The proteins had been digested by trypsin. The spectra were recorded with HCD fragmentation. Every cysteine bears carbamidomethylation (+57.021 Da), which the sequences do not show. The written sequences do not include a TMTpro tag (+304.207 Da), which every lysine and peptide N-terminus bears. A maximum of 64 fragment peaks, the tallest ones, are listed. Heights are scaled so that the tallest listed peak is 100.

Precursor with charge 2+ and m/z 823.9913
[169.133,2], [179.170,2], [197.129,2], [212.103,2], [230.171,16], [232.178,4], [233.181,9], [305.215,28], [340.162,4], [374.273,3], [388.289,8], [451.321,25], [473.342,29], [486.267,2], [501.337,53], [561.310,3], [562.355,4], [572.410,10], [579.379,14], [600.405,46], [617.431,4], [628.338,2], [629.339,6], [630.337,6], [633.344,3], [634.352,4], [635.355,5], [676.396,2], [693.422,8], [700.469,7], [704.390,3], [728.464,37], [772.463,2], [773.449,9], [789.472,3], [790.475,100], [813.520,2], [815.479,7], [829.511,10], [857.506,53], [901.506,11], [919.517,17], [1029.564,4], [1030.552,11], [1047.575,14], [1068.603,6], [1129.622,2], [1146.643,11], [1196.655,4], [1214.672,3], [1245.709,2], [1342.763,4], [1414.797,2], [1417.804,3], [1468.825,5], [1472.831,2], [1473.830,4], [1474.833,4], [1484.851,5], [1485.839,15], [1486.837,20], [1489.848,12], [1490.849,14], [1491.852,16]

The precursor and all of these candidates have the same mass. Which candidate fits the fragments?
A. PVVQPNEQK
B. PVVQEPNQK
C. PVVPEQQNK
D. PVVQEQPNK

PVVQEPNQK, labeled B.

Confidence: 0.99
Labelled peaks: 212.103 (int PN), 305.215 (intact tag), 340.162 (int PNQ), 374.273 (a1), 451.321 (y1), 473.342 (a2), 501.337 (b2), 562.355 (y2-NH3), 572.410 (a3), 579.379 (y2), 600.405 (b3), 676.396 (y3-NH3), 693.422 (y3), 700.469 (a4), 728.464 (b4), 772.463 (y4-H2O), 773.449 (y4-NH3), 790.475 (y4), 815.479 (prec-NH3++), 829.511 (a5), 857.506 (b5), 901.506 (y5-H2O), 919.517 (y5), 1029.564 (y6-H2O), 1030.552 (y6-NH3), 1047.575 (y6), 1068.603 (b7), 1129.622 (y7-NH3), 1146.643 (y7), 1196.655 (b8), 1245.709 (y8)